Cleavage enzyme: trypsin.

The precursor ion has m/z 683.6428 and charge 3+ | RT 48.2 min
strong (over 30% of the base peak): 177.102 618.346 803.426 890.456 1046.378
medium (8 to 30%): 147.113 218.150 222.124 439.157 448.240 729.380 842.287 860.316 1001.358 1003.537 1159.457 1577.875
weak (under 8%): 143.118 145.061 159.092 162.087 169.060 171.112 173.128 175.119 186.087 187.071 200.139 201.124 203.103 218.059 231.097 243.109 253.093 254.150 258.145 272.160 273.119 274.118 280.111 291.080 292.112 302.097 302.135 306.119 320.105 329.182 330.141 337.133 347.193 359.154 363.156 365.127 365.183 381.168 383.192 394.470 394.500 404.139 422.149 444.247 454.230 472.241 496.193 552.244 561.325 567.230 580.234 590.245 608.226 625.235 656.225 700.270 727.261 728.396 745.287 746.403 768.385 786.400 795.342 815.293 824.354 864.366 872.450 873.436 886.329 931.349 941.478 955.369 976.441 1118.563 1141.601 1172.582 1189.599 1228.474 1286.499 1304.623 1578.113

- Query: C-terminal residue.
  Lysine (K).

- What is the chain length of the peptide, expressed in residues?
  Its length is 18 residues.

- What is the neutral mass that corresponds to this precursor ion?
  With 1.00728 as the proton mass, (m/z − 1.00728) × 3 = 2047.907 Da.

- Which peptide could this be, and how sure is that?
  (cam)-FC(cam)GWHDADLSGQGITEAK [0.85]

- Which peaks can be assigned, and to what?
  143.118 internal GI-CO, 145.061 internal SG, 147.113 y1, 159.092 immonium W, 171.112 internal GI, 177.102 a1, 186.087 internal GQ, 187.071 internal DA, 200.139 y2-H2O, 201.124 y2-NH3, 203.103 internal TE-CO, 218.059 internal C(cam)G, 218.150 y2, 231.097 internal TE, 243.109 internal GQG, 253.093 internal HD, 258.145 internal LSG, 272.160 y5-H2O++, 273.119 internal SGQ, 302.097 internal DAD, 302.135 internal TEA, 329.182 y3-H2O, 330.141 internal SGQG, 337.133 a2, 347.193 y3, 365.127 b2, 381.168 internal GWH, 404.139 b3-H2O, 422.149 b3, 439.157 internal HDAD, 448.240 y4, 496.193 internal GWHD, 561.325 y5, 580.234 b9++, 608.226 b4, 618.346 y6, 728.396 y7-H2O, 729.380 y7-NH3, 745.287 b5, 746.403 y7, 786.400 y8-NH3, 803.426 y8, 860.316 b6, 872.450 y9-H2O, 873.436 y9-NH3, 890.456 y9, 931.349 b7, 1003.537 y10, 1046.378 b8, 1118.563 y11, 1159.457 b9, 1172.582 y12-NH3, 1189.599 y12, 1228.474 b10-H2O, 1304.623 y13

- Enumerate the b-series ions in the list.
  b2, b3, b4, b5, b6, b7, b8 and b9.

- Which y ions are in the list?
  y1, y2, y3, y4, y5, y6, y7, y8, y9, y10, y11, y12 and y13.

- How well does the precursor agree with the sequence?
  The m/z calculates to 683.6425, so the error is +0.4 ppm.